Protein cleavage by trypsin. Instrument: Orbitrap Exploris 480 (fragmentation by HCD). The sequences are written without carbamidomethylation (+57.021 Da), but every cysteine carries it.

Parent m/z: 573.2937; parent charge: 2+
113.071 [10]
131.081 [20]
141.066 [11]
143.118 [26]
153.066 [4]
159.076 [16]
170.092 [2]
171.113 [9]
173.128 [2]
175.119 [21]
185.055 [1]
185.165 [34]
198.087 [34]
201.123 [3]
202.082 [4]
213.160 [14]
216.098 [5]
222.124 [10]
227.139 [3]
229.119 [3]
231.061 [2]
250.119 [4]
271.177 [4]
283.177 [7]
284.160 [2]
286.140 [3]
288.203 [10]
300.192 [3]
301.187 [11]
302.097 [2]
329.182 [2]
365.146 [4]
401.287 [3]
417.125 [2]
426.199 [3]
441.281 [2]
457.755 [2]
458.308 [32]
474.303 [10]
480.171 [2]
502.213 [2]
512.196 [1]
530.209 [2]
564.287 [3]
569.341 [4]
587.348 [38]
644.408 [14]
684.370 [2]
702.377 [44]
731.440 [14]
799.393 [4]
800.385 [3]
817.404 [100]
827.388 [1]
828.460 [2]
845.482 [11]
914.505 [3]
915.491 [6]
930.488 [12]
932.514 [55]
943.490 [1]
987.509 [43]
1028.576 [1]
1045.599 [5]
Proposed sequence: GTGLDDEGLIR
Probability: 99%
Elemental formula: C47H80N14O19
Calculated monoisotopic mass: 1144.5724 Da
Mass error: +0.4 ppm
Share of listed intensity explained: 67%
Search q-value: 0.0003
Observed mass: 1144.573 Da
Annotation:
113.071 [10] ?
131.081 [20] a2+
141.066 [11] b2-H2O+
143.118 [26] int(GL-CO)
153.066 [4] ?
159.076 [16] b2+
170.092 [2] ?
171.113 [9] int(GL)
173.128 [2] ?
175.119 [21] y1+
185.055 [1] ?
185.165 [34] ?
198.087 [34] b3-H2O+
201.123 [3] int(LD-CO)
202.082 [4] ?
213.160 [14] ?
216.098 [5] b3+
222.124 [10] ?
227.139 [3] ?
229.119 [3] int(LD)
231.061 [2] int(DD)
250.119 [4] ?
271.177 [4] y2-NH3+
283.177 [7] ?
284.160 [2] ?
286.140 [3] int(GLD)
288.203 [10] y2+
300.192 [3] ?
301.187 [11] a4+
302.097 [2] int(DEG)
329.182 [2] b4+
365.146 [4] ?
401.287 [3] y3+
417.125 [2] int(DDEG)
426.199 [3] b5-H2O+
441.281 [2] y4-NH3+
457.755 [2] ?
458.308 [32] y4+
474.303 [10] ?
480.171 [2] ?
502.213 [2] ?
512.196 [1] ?
530.209 [2] ?
564.287 [3] parent-H2O++
569.341 [4] y5-H2O+
587.348 [38] y5+
644.408 [14] ?
684.370 [2] y6-H2O+
702.377 [44] y6+
731.440 [14] ?
799.393 [4] y7-H2O+
800.385 [3] y7-NH3+
817.404 [100] y7+
827.388 [1] ?
828.460 [2] ?
845.482 [11] ?
914.505 [3] ?
915.491 [6] ?
930.488 [12] y8+
932.514 [55] ?
943.490 [1] ?
987.509 [43] y9+
1028.576 [1] ?
1045.599 [5] ?
Likely also present: VLSNSGISVIR, charge 2, m/z 572.84; its peaks: b2+ 213.160, b3+ 300.192, y4+ 474.303, y6+ 644.408, y7+ 731.440, y8+ 845.482, y9+ 932.514, y10+ 1045.599